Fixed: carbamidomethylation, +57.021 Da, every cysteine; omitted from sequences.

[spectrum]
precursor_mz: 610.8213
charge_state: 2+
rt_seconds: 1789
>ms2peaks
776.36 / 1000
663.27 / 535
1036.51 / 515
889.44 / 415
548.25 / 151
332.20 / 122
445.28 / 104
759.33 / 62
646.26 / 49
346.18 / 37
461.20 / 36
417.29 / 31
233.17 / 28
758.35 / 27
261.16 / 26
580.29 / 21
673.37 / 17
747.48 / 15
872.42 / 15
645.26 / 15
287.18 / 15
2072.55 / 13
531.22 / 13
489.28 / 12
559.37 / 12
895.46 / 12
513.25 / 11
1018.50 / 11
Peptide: AIFILDSDGNR 99%
Formula: C53H85N15O18 | Error: +6.8 ppm | Cleavages seen: 6 of 10 | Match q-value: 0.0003 | Precursor neutral mass: 1219.628 Da
Identified fragments: 261.16 int(IF), 332.20 b3+, 346.18 y3+, 417.29 a4+, 445.28 b4+, 531.22 y5-NH3+, 548.25 y5+, 645.26 y6-H2O+, 663.27 y6+, 758.35 y7-H2O+, 759.33 y7-NH3+, 776.36 y7+, 872.42 y8-NH3+, 889.44 y8+, 1018.50 y9-H2O+, 1036.51 y9+

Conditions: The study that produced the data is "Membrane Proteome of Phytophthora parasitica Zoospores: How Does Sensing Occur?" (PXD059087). Source species: Phytophthora nicotianae. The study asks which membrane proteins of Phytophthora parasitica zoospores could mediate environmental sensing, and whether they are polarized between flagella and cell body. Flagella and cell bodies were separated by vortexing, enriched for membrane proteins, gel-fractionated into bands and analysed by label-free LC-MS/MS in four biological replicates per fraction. Proteins were digested with trypsin. Instrument | timsTOF Pro.